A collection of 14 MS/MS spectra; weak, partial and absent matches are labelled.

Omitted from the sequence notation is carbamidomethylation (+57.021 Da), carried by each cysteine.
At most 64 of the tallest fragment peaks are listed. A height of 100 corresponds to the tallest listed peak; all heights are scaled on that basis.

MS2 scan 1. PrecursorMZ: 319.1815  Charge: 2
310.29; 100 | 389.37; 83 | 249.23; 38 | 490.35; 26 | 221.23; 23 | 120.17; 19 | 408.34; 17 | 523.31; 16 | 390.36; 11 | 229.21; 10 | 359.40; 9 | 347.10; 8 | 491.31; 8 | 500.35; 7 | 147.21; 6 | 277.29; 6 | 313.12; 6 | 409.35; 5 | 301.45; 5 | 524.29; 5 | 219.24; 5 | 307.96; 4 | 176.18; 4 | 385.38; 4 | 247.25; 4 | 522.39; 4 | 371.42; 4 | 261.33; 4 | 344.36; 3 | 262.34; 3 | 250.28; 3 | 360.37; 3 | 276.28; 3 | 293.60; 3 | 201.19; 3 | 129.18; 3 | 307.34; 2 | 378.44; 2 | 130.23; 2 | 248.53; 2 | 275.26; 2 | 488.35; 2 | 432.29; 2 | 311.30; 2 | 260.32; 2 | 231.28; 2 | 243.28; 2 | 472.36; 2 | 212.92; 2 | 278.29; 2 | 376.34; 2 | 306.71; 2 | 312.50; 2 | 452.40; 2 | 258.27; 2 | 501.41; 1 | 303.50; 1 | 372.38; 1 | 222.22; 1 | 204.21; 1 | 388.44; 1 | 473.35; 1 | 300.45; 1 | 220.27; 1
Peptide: not identified

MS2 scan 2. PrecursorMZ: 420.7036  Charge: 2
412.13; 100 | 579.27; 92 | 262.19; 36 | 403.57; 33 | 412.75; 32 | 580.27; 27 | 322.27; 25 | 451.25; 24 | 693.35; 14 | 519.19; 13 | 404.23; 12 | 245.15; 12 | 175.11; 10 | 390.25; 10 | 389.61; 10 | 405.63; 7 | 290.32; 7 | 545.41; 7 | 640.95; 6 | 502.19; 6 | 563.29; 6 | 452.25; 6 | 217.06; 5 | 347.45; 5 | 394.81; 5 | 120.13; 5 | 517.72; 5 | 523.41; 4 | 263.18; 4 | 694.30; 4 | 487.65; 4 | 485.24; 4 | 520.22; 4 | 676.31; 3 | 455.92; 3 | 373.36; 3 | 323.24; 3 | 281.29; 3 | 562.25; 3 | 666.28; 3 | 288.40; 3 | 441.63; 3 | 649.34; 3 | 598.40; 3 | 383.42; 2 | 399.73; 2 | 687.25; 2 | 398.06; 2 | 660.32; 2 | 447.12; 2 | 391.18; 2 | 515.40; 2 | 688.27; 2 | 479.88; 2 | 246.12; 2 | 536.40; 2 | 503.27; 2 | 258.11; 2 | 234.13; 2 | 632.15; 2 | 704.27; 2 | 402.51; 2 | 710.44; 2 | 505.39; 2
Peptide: none found

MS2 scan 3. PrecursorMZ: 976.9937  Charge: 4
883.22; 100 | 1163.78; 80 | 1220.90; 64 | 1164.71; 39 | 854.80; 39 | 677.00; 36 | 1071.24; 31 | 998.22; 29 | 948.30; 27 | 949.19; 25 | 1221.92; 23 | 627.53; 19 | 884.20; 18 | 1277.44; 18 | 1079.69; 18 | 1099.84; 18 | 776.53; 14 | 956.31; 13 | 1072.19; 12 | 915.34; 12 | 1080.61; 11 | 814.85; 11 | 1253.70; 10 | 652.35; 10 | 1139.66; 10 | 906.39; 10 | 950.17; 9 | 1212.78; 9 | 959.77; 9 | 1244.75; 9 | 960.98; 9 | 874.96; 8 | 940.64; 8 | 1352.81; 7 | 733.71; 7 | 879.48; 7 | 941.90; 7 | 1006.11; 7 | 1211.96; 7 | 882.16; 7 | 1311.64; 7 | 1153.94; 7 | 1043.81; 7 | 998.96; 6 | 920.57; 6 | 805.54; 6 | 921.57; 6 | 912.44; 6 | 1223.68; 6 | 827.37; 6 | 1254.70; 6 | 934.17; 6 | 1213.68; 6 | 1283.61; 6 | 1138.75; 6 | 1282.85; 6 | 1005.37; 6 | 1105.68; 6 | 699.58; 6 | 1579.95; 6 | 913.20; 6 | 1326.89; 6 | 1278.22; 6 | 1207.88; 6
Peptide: not identified

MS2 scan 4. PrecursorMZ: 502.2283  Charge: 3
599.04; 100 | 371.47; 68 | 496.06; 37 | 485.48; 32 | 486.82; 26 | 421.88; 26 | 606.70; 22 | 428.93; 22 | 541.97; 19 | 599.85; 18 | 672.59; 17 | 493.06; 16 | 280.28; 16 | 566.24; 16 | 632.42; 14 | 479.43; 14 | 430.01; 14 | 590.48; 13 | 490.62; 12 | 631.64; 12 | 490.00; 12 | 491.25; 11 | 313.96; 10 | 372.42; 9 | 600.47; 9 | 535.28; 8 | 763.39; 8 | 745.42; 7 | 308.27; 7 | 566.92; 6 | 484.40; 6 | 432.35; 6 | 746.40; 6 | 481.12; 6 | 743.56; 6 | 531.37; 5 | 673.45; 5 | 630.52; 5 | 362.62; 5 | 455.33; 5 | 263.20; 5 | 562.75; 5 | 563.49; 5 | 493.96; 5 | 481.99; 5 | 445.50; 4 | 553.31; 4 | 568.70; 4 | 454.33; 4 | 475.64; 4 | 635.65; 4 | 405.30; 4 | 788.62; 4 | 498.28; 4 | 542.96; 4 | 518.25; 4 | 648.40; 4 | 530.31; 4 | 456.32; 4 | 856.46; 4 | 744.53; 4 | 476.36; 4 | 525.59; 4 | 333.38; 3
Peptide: not identified

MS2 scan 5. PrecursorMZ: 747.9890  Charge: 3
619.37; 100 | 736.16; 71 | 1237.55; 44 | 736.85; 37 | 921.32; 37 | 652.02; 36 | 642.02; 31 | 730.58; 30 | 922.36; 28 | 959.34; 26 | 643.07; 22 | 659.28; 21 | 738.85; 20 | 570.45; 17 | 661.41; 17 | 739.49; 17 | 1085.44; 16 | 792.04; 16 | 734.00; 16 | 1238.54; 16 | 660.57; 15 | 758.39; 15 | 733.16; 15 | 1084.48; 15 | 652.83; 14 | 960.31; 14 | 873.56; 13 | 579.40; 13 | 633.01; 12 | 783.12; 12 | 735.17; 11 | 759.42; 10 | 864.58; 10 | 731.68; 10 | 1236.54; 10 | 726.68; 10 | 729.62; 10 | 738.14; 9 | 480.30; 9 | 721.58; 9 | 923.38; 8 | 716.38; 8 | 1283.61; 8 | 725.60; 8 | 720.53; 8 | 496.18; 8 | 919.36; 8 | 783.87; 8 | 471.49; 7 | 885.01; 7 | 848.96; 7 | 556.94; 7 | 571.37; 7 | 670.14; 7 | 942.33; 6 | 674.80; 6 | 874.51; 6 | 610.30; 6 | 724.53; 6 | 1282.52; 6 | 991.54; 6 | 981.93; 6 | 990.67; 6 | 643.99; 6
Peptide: not identified

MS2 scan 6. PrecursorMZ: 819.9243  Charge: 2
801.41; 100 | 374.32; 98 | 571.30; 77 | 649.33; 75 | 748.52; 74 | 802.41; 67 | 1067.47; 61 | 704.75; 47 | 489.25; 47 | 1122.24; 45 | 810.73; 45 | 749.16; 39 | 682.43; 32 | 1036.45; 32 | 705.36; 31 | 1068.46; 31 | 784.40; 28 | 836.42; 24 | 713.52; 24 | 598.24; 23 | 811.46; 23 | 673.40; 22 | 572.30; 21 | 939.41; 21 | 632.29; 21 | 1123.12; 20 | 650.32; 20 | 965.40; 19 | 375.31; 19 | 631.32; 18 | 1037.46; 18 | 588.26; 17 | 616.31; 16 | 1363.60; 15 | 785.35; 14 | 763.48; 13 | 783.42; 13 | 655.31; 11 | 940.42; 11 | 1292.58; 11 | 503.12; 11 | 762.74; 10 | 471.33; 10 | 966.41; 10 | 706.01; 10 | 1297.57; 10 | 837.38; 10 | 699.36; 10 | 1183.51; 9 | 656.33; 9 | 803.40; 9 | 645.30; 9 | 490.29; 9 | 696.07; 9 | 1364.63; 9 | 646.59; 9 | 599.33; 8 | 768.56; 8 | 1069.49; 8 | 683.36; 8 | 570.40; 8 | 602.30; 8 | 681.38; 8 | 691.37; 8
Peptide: not identified

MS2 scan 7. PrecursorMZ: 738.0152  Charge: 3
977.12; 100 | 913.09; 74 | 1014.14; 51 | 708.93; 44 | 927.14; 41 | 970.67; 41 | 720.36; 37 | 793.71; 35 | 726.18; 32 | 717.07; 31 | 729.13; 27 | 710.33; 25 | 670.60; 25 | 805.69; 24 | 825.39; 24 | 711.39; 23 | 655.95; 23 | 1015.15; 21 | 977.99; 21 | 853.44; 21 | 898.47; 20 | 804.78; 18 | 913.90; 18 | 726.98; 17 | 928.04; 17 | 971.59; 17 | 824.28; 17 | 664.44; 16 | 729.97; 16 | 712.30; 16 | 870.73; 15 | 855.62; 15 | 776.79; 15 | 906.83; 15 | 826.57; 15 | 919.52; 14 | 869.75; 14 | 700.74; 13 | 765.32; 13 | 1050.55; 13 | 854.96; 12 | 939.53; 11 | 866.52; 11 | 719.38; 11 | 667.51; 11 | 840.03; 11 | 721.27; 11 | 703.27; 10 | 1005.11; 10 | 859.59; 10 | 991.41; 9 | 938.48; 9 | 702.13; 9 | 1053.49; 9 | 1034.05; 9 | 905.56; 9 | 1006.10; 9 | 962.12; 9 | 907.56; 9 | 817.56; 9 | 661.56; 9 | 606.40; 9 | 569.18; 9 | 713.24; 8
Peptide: no peptide assigned

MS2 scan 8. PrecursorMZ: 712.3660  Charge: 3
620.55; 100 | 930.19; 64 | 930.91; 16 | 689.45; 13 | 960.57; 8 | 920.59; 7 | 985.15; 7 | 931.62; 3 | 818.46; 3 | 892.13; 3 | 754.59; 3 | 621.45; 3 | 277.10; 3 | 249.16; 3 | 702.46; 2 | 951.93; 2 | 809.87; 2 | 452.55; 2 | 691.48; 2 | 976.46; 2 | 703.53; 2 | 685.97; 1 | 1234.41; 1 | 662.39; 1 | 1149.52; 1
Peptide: unidentified

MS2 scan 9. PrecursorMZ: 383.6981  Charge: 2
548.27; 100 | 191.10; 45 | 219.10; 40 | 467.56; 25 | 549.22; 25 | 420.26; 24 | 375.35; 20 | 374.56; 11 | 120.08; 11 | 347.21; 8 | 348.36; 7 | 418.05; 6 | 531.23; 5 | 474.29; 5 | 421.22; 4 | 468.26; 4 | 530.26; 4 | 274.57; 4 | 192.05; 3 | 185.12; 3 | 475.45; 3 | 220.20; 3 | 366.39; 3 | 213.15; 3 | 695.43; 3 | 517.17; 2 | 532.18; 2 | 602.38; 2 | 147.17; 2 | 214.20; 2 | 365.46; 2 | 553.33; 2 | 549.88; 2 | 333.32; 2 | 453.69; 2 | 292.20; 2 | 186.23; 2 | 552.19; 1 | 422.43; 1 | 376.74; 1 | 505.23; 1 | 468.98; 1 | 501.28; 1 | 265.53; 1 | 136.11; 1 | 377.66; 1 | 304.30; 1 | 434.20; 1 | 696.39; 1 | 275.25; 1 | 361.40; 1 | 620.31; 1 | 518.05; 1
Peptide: not identified

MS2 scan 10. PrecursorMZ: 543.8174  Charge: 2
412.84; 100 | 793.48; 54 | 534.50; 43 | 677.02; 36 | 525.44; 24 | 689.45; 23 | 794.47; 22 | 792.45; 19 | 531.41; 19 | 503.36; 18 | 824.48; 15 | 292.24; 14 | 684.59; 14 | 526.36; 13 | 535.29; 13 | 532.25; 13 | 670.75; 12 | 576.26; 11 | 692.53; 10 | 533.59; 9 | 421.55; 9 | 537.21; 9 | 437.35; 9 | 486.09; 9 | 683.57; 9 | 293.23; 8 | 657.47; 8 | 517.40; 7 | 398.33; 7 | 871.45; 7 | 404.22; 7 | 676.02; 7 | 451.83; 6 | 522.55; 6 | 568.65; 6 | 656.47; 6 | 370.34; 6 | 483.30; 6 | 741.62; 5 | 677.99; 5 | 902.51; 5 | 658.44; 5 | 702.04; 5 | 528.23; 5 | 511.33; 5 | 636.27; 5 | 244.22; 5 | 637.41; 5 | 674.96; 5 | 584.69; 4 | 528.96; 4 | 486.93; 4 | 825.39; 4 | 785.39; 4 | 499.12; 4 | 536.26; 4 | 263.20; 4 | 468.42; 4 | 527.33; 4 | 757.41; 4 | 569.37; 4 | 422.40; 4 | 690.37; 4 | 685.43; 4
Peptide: LANVINSISR
Posterior probability: 50%
Other possibilities: none found
Interpreted peaks:
y5: 576.26
y6 +I: 689.45
y8 +NV: 902.51
b4: 398.33
b5 +I: 511.33
y2-H2O: 244.22
a4: 370.34
parent-H2O²⁺: 534.50
y6 isotope: 690.37

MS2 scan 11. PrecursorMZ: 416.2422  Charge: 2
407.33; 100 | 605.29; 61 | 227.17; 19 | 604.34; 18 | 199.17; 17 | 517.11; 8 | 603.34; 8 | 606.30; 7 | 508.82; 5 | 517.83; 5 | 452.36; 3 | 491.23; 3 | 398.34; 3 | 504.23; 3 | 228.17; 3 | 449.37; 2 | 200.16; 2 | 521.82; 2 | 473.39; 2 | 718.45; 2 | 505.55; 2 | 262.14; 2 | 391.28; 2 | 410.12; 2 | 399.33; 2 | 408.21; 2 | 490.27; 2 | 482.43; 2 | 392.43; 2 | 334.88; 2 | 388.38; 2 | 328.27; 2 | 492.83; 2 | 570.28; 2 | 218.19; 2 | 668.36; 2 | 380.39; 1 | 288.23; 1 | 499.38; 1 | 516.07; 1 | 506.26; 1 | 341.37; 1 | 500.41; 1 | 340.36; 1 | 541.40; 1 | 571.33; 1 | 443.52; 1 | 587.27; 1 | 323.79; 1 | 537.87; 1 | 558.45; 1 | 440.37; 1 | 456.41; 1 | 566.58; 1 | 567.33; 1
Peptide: none found

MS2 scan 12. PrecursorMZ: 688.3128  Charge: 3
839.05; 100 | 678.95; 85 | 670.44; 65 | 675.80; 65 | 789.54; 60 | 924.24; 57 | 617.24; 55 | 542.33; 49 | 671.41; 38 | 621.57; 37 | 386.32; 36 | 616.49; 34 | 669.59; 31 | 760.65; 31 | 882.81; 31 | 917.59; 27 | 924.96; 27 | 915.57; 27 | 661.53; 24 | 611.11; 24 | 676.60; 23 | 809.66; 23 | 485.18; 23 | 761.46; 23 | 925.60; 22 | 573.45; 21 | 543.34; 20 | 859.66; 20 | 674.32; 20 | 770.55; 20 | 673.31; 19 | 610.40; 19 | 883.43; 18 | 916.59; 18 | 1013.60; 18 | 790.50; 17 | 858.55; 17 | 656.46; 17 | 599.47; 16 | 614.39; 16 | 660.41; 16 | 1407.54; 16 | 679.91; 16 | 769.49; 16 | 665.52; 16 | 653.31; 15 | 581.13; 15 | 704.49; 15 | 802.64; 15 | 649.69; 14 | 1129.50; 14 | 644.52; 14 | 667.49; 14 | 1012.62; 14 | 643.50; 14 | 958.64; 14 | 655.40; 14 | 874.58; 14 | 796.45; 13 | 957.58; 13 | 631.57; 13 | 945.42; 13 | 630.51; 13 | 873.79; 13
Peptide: not identified

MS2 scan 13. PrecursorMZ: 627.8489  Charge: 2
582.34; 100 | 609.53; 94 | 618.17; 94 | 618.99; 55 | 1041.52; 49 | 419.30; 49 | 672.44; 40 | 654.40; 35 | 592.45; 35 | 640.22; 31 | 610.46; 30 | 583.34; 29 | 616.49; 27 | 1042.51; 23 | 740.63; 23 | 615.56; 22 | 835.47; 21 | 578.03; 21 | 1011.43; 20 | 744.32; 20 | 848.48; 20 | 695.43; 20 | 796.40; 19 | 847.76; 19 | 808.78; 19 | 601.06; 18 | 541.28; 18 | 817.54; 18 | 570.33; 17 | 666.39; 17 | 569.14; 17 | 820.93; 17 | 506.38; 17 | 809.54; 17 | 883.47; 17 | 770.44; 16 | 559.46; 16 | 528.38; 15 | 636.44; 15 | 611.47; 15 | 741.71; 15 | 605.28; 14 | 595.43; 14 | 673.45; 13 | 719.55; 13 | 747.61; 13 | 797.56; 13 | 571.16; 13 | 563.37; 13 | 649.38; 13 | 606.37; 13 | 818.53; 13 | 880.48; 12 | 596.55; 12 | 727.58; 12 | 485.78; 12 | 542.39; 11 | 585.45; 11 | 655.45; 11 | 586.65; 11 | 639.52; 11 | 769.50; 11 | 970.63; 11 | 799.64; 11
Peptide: not identified

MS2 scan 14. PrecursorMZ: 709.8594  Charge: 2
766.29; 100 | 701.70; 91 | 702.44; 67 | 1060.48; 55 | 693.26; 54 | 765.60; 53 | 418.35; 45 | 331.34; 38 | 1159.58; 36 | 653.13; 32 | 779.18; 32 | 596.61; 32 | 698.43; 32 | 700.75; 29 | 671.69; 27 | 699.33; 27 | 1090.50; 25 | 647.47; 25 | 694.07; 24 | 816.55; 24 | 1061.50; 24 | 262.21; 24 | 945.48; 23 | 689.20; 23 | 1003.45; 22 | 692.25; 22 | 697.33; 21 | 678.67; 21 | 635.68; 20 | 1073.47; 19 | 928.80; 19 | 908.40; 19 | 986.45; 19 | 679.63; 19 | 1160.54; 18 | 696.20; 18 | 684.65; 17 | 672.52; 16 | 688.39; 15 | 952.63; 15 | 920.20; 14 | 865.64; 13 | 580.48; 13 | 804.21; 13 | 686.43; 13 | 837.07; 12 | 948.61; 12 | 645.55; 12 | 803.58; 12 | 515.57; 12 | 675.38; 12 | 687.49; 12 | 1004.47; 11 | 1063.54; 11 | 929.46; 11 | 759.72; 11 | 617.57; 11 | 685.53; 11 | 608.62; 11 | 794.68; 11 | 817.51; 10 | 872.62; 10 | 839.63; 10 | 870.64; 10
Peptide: DELEENKSLVSR
Posterior probability: 45%
Other possibilities: GNSREISQERSR (confidence 10%)
Interpreted peaks (top candidate):
y2 +SR: 262.21
y7: 803.58
b8: 945.48
parent-H2O²⁺: 700.75
parent-NH3²⁺: 701.70

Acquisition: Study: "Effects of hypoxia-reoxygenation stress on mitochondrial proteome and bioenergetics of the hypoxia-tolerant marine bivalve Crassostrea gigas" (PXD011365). The sample derives from Magallana gigas. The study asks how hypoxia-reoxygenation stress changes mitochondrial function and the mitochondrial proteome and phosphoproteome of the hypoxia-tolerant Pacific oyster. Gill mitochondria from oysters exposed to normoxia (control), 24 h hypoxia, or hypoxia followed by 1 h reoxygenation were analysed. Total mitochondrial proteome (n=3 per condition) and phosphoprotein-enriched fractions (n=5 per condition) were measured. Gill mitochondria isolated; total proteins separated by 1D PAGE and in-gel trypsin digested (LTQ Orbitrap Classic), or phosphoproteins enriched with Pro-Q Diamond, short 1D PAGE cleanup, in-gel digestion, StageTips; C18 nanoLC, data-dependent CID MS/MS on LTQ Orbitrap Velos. Proteins were cut into peptides with trypsin. Fragment tolerance: 0.5 m/z.